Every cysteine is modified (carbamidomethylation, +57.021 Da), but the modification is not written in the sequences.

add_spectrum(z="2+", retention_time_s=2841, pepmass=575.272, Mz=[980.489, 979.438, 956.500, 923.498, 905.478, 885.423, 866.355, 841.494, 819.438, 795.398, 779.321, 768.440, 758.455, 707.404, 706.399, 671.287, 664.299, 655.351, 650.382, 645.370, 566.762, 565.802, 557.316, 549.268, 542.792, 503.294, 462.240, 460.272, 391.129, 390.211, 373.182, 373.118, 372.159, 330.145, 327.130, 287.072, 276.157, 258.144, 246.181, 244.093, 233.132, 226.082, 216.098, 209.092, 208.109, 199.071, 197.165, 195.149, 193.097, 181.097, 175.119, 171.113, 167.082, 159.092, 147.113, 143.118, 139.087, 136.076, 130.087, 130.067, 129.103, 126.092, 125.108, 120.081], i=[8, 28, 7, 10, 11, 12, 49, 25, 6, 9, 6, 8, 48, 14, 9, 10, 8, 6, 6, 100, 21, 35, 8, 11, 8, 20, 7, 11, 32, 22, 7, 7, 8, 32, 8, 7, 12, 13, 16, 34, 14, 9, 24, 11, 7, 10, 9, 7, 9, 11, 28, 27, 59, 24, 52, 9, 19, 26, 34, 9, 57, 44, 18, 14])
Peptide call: [Acetyl]-KLSDDSWEK, probability 0.90
Molecular formula: C50H76N12O19
Matched intensity: 30%
Cleavages seen: 8 of 8
Protein's organism: Bombyx mori
Fragment annotation: y1+ 147.113 | y2+ 276.157 | y3+ 462.240 | y4+ 549.268 | y5+ 664.299 | y6+ 779.321 | y7+ 866.355 | y8+ 979.438 | b1+ 171.113 | y1-H2O+ 129.103 | y1-NH3+ 130.087 | y2-H2O+ 258.144 | b6-NH3+ 671.287 | a1+ 143.118 | parent-NH3++ 566.762 | imm(W) 159.092

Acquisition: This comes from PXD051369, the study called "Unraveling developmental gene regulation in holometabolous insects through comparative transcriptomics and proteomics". The biological source of the sample is Bombyx mori. Conditions of this sample: material: whole animal; time: pupa, day 3 post-pupation; stage: pupa. enzyme=trypsin. These are HCD spectra acquired on Orbitrap Exploris 480.